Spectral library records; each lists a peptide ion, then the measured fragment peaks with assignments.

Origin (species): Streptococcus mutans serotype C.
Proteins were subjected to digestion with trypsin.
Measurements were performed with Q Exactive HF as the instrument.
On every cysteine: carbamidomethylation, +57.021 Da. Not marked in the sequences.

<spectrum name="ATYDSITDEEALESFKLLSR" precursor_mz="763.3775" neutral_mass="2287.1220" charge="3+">
<ms2>
<ion mass="173.09" height="12" ann="b2"/>
<ion mass="173.13" height="12"/>
<ion mass="185.17" height="22"/>
<ion mass="187.11" height="9"/>
<ion mass="201.12" height="9"/>
<ion mass="213.16" height="12"/>
<ion mass="215.10" height="9"/>
<ion mass="217.28" height="37"/>
<ion mass="226.12" height="31"/>
<ion mass="234.14" height="8"/>
<ion mass="237.12" height="13"/>
<ion mass="242.08" height="9"/>
<ion mass="242.15" height="9"/>
<ion mass="244.13" height="28"/>
<ion mass="258.11" height="10"/>
<ion mass="279.10" height="10"/>
<ion mass="303.65" height="12"/>
<ion mass="303.69" height="12"/>
<ion mass="318.15" height="10" ann="b3-H2O"/>
<ion mass="331.16" height="12"/>
<ion mass="348.12" height="11" ann="YDS-H2O internal"/>
<ion mass="354.21" height="32"/>
<ion mass="359.16" height="30"/>
<ion mass="366.13" height="11" ann="YDS internal"/>
<ion mass="371.19" height="12"/>
<ion mass="472.27" height="28"/>
<ion mass="488.32" height="9" ann="y4"/>
<ion mass="517.28" height="10"/>
<ion mass="525.30" height="8"/>
<ion mass="543.24" height="20"/>
<ion mass="600.30" height="13"/>
<ion mass="711.38" height="10" ann="y12++"/>
<ion mass="750.41" height="100"/>
<ion mass="768.90" height="8" ann="y13++"/>
<ion mass="776.38" height="18"/>
<ion mass="786.36" height="68"/>
<ion mass="796.40" height="9"/>
<ion mass="819.42" height="65" ann="y14++"/>
<ion mass="843.42" height="24"/>
<ion mass="846.45" height="9"/>
<ion mass="850.52" height="39" ann="y7"/>
<ion mass="863.51" height="11"/>
<ion mass="885.43" height="26"/>
<ion mass="889.46" height="11"/>
<ion mass="919.47" height="22" ann="y16++"/>
<ion mass="942.48" height="9"/>
<ion mass="943.50" height="10"/>
<ion mass="977.00" height="10" ann="y17++"/>
<ion mass="977.48" height="21"/>
<ion mass="979.54" height="42" ann="y8"/>
<ion mass="980.56" height="8"/>
<ion mass="992.53" height="13"/>
<ion mass="1083.54" height="8"/>
<ion mass="1092.65" height="37" ann="y9"/>
<ion mass="1093.64" height="11"/>
<ion mass="1103.56" height="33"/>
<ion mass="1104.55" height="13"/>
<ion mass="1120.59" height="23"/>
<ion mass="1163.67" height="37" ann="y10"/>
<ion mass="1233.68" height="41"/>
<ion mass="1234.67" height="28"/>
<ion mass="1292.71" height="9" ann="y11"/>
<ion mass="1536.78" height="10" ann="y13"/>
<ion mass="1637.85" height="10" ann="y14"/>
</ms2>
</spectrum>
Certainty: 99%

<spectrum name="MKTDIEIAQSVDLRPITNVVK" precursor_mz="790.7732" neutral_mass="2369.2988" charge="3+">
<ms2>
<ion mass="173.13" height="51" ann="y3++"/>
<ion mass="175.12" height="14"/>
<ion mass="201.12" height="39" ann="DI-CO internal"/>
<ion mass="211.14" height="11" ann="PI internal"/>
<ion mass="215.12" height="18"/>
<ion mass="216.71" height="61"/>
<ion mass="216.73" height="20"/>
<ion mass="229.12" height="14" ann="DI internal"/>
<ion mass="243.13" height="19" ann="IE internal"/>
<ion mass="246.18" height="63" ann="y2"/>
<ion mass="260.14" height="100" ann="b2"/>
<ion mass="303.66" height="63"/>
<ion mass="313.19" height="12" ann="IAQ internal"/>
<ion mass="326.17" height="11"/>
<ion mass="330.17" height="34" ann="TDI internal"/>
<ion mass="358.16" height="15" ann="DIE internal"/>
<ion mass="361.19" height="42" ann="b3"/>
<ion mass="413.20" height="13"/>
<ion mass="459.21" height="56" ann="TDIE internal"/>
<ion mass="476.21" height="20" ann="b4"/>
<ion mass="520.33" height="53" ann="y9++"/>
<ion mass="572.29" height="12"/>
<ion mass="667.99" height="15"/>
<ion mass="668.33" height="43"/>
<ion mass="668.66" height="77"/>
<ion mass="709.88" height="15"/>
<ion mass="717.39" height="14"/>
<ion mass="718.33" height="16" ann="b6"/>
<ion mass="770.45" height="62" ann="y14++"/>
<ion mass="771.46" height="13"/>
<ion mass="805.72" height="14"/>
<ion mass="826.98" height="37" ann="y15++"/>
<ion mass="864.46" height="15"/>
<ion mass="865.46" height="35"/>
<ion mass="880.42" height="13"/>
<ion mass="891.50" height="57" ann="y16++"/>
<ion mass="935.48" height="37"/>
<ion mass="936.49" height="46"/>
<ion mass="948.05" height="17" ann="y17++"/>
<ion mass="948.55" height="37" ann="y17++ M+1"/>
<ion mass="992.97" height="15"/>
<ion mass="993.47" height="44"/>
<ion mass="1002.47" height="14"/>
<ion mass="1005.56" height="21" ann="y18++"/>
<ion mass="1013.53" height="37" ann="b18++"/>
<ion mass="1039.66" height="63" ann="y9"/>
<ion mass="1056.09" height="73" ann="y19++"/>
<ion mass="1154.67" height="15" ann="y10"/>
<ion mass="1250.61" height="16"/>
<ion mass="1340.77" height="40" ann="y12"/>
<ion mass="1468.82" height="22" ann="y13"/>
<ion mass="1539.86" height="53" ann="y14"/>
<ion mass="1653.94" height="18"/>
</ms2>
</spectrum>
Certainty: 99%

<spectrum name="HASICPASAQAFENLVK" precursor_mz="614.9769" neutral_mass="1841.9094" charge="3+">
<ms2>
<ion mass="129.10" height="8" ann="y1-H2O"/>
<ion mass="130.09" height="7" ann="y1-NH3"/>
<ion mass="131.08" height="6" ann="AS-CO internal"/>
<ion mass="133.04" height="13" ann="imm(C(cam))"/>
<ion mass="141.10" height="7" ann="PA-CO internal"/>
<ion mass="147.11" height="11" ann="y1"/>
<ion mass="159.08" height="8" ann="AS internal"/>
<ion mass="169.10" height="6" ann="PA internal"/>
<ion mass="169.13" height="16"/>
<ion mass="175.12" height="7"/>
<ion mass="183.15" height="9"/>
<ion mass="191.12" height="6"/>
<ion mass="197.13" height="10"/>
<ion mass="200.10" height="9" ann="AQ internal"/>
<ion mass="209.10" height="24" ann="b2"/>
<ion mass="211.14" height="10"/>
<ion mass="216.00" height="7"/>
<ion mass="238.12" height="22" ann="PAS-H2O internal"/>
<ion mass="246.18" height="8" ann="y2"/>
<ion mass="256.13" height="7" ann="PAS internal"/>
<ion mass="285.13" height="21" ann="b5++"/>
<ion mass="296.14" height="8" ann="b3"/>
<ion mass="304.16" height="7"/>
<ion mass="333.65" height="12" ann="b6++"/>
<ion mass="369.17" height="7" ann="b7++"/>
<ion mass="391.16" height="9" ann="FEN internal"/>
<ion mass="391.21" height="12" ann="b4-H2O"/>
<ion mass="403.68" height="9" ann="b8-H2O++"/>
<ion mass="409.22" height="22" ann="b4"/>
<ion mass="412.69" height="6" ann="b8++"/>
<ion mass="426.24" height="13"/>
<ion mass="455.22" height="7"/>
<ion mass="465.75" height="6" ann="y8-H2O++"/>
<ion mass="473.31" height="13" ann="y4"/>
<ion mass="478.24" height="21"/>
<ion mass="504.24" height="6" ann="FENL internal"/>
<ion mass="541.25" height="8" ann="a5"/>
<ion mass="546.29" height="7"/>
<ion mass="547.29" height="9"/>
<ion mass="551.24" height="8" ann="b5-H2O"/>
<ion mass="557.79" height="14"/>
<ion mass="569.25" height="100" ann="b5"/>
<ion mass="575.28" height="8"/>
<ion mass="602.35" height="13" ann="y5"/>
<ion mass="659.37" height="6"/>
<ion mass="660.37" height="7"/>
<ion mass="686.31" height="8"/>
<ion mass="737.34" height="14" ann="b7"/>
<ion mass="749.42" height="30" ann="y6"/>
<ion mass="788.42" height="7"/>
<ion mass="789.42" height="12"/>
<ion mass="806.36" height="20" ann="b8-H2O"/>
<ion mass="820.45" height="37" ann="y7"/>
<ion mass="824.37" height="8" ann="b8"/>
<ion mass="895.41" height="6" ann="b9"/>
<ion mass="917.45" height="16"/>
<ion mass="918.46" height="37"/>
<ion mass="931.49" height="19" ann="y8-NH3"/>
<ion mass="948.51" height="15" ann="y8"/>
<ion mass="1016.52" height="6"/>
<ion mass="1017.53" height="28"/>
<ion mass="1019.55" height="12" ann="y9"/>
<ion mass="1106.58" height="19" ann="y10"/>
<ion mass="1114.58" height="9"/>
</ms2>
</spectrum>
Certainty: 99%